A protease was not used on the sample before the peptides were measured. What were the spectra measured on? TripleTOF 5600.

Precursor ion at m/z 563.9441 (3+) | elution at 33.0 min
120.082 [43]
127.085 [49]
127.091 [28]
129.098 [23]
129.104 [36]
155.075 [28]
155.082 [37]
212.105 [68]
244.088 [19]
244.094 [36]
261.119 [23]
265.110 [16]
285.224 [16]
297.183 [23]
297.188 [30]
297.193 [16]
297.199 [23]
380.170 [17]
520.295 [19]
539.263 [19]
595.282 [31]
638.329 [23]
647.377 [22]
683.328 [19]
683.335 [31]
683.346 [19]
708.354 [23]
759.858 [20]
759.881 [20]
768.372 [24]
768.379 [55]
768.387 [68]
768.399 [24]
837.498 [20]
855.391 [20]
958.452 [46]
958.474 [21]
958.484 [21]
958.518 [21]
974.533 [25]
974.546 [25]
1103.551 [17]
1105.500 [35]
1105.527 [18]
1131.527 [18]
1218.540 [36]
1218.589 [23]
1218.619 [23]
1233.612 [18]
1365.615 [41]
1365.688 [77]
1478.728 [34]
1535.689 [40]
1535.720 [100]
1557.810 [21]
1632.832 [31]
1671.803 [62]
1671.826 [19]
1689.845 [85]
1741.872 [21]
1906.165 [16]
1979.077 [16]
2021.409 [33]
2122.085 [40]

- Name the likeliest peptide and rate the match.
  GPGLFSYIRHWDQN
Certainty: very strong

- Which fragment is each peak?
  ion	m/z
immonium F	120.082
a2	127.085
b2	155.082
b3	212.105
y2-NH3	244.094
y2	261.119
internal SYIR	520.295
internal RHWD	595.282
y10++	683.328
y12-NH3++	759.858
y12++	768.372
y6	855.391
b9-NH3	974.533
y8	1131.527
y9	1218.589
y10	1365.615
y11	1478.728
y12	1535.720
b13	1557.810
y13	1632.832
precursor	1689.845

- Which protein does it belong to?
  Amino acid transporter heavy chain SLC3A2 (SLC3A2, P08195), residues 547 to 560.

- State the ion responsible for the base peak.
  It is y12 at m/z 1535.720: the last 12 residues (GLFSYIRHWDQN), charge 1+.